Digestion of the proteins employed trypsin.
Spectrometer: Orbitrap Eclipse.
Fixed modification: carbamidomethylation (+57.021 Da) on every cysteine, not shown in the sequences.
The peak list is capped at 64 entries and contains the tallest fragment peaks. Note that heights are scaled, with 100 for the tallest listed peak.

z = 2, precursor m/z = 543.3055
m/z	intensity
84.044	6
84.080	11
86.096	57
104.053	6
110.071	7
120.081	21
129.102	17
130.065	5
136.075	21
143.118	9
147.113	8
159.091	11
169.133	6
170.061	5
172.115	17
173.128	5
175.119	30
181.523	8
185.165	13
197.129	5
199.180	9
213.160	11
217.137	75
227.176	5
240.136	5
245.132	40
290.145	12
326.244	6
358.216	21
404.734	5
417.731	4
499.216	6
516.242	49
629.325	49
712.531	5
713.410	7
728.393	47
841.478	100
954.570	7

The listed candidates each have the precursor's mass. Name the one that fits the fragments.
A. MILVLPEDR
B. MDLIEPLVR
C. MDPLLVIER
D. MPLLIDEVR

Candidate A, MILVLPEDR. For the b and y ions, the match counts are 9 for A, 2 for B, 2 for C and 2 for D.

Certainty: secure, 99%
Labelled peaks:
ion	m/z
y(7)	841.478
a(2)	217.137
imm. L/I	86.096
y(5)	629.325
y(4)	516.242
y(6)	728.393
b(2)	245.132
y(1)	175.119
b(3)	358.216
LV-CO internal	185.165
y(2)	290.145
LV internal	213.160
IL-CO internal	199.180
y(8)	954.570
ILV internal	326.244
imm. M	104.053
y(4)-NH3	499.216
imm. E-H2O	84.044
IL internal	227.176